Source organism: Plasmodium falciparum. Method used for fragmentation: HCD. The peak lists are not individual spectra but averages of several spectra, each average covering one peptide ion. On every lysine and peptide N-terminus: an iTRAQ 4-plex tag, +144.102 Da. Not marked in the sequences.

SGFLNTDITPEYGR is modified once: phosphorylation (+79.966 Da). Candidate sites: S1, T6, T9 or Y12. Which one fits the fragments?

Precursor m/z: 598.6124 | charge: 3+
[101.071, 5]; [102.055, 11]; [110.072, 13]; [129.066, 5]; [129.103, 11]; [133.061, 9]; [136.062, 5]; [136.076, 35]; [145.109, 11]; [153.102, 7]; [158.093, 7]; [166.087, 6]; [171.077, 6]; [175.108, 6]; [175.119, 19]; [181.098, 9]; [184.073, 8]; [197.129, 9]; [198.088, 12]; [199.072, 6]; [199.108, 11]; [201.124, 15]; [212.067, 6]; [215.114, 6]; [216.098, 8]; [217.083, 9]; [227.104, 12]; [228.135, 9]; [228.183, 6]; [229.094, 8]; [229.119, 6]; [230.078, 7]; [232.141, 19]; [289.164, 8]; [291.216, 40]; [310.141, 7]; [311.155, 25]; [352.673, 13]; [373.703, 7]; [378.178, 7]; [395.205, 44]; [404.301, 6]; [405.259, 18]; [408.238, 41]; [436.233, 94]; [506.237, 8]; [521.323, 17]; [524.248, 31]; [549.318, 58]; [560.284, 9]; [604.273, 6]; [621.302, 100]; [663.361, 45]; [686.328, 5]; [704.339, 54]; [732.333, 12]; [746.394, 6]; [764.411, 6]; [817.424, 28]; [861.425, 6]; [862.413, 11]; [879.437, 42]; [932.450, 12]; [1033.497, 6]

The site is T9, and the peptide is written SGFLNTDIT(ph)PEYGR. There is a fit between b6 at 764.411 and b7 at 879.437 and T9, and none between b6 at 764.411 and b7 at 879.437 and T6. Fits T9, not Y12: y3 at 395.205, y4 at 524.248 and y5 at 621.302. The observation of b3 at 436.233, b4 at 549.318 and b5 at 663.361 is consistent with T9 and inconsistent with S1.

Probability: 99%
Annotated peaks:
| m/z | ion |
|---|---|
| 102.06 | immonium E |
| 136.08 | immonium Y |
| 145.11 | intact tag |
| 158.09 | y1-NH3 |
| 175.12 | y1 |
| 198.09 | int(NT-H2O) |
| 199.07 | int(TD-H2O) |
| 199.11 | int(PE-CO) |
| 201.12 | int(DI-CO) |
| 215.11 | y2-NH3 |
| 216.10 | int(NT) |
| 217.08 | int(TD) |
| 227.10 | int(PE) |
| 228.14 | int(LN) |
| 229.12 | int(DI) |
| 232.14 | b1 |
| 289.16 | b2 |
| 311.16 | y5++ |
| 352.67 | y6-H3PO4++ |
| 378.18 | y3-NH3 |
| 395.21 | y3 |
| 408.24 | a3 |
| 436.23 | b3 |
| 506.24 | y4-H2O |
| 521.32 | a4 |
| 524.25 | y4 |
| 549.32 | b4 |
| 604.27 | y5-NH3 |
| 621.30 | y5 |
| 663.36 | b5 |
| 704.34 | y6-H3PO4 |
| 746.39 | b6-H2O |
| 764.41 | b6 |
| 817.42 | y7-H3PO4 |
| 861.43 | b7-H2O |
| 862.41 | b7-NH3 |
| 879.44 | b7 |
| 932.45 | y8-H3PO4 |
| 1033.50 | y9-H3PO4 |